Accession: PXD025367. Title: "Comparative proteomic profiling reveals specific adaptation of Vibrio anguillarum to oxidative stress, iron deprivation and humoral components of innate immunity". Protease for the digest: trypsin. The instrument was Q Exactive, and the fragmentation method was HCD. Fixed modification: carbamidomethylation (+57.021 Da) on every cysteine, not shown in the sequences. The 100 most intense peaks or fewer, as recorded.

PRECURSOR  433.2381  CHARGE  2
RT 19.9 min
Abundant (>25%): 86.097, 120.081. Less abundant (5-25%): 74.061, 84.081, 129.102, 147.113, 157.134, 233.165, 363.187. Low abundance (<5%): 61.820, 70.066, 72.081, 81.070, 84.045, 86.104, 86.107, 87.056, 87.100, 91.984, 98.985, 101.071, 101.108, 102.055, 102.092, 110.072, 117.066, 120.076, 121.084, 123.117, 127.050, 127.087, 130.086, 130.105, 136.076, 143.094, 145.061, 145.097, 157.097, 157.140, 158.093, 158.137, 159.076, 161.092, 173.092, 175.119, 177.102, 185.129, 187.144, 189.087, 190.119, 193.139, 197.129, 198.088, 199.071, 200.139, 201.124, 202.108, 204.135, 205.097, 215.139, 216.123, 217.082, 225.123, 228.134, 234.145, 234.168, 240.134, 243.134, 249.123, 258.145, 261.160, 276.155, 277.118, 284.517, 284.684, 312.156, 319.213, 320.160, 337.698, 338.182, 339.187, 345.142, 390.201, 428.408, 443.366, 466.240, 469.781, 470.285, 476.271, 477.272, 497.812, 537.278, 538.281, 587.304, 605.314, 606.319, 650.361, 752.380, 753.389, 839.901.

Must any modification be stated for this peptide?
No reportable modification.

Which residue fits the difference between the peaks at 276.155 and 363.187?
Gap: 87.032 | Match: serine (S) | Residue mass: 87.032

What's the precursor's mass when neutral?
That works out to 864.462 Da: (m/z − 1.00728) × 2.

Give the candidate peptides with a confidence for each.
LFELSEK
Posterior probability: 0.99
Other candidates: none found

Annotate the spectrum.
86.097 -> imm(L/I), 120.081 -> imm(F), 233.165 -> a2, 129.102 -> y1-H2O, 147.113 -> y1, 363.187 -> y3, 84.081 -> imm(K-NH3), 130.086 -> y1-NH3, 261.160 -> b2, 277.118 -> int(FE), 605.314 -> y5, 258.145 -> y2-H2O, 102.055 -> imm(E), 476.271 -> y4, 276.155 -> y2, 217.082 -> int(SE), 249.123 -> int(FE-CO), 121.084 -> imm(F) isotope, 234.168 -> a2 isotope, 587.304 -> y5-H2O, 215.139 -> int(EL-CO), 752.380 -> y6, 84.045 -> imm(E-H2O), 199.071 -> int(SE-H2O), 606.319 -> y5 isotope, 201.124 -> int(LS), 189.087 -> int(SE-CO), 243.134 -> int(EL), 753.389 -> y6 isotope, 101.108 -> imm(K), 225.123 -> int(EL-H2O), 477.272 -> y4 isotope, 390.201 -> b3, 130.105 -> y1-H2O isotope

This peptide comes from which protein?
Fe(3+) ABC transporter substrate-binding protein (PL14_04160, A0ABD4QRL4), residues 84 to 90; number of other genes with the same peptide: 4.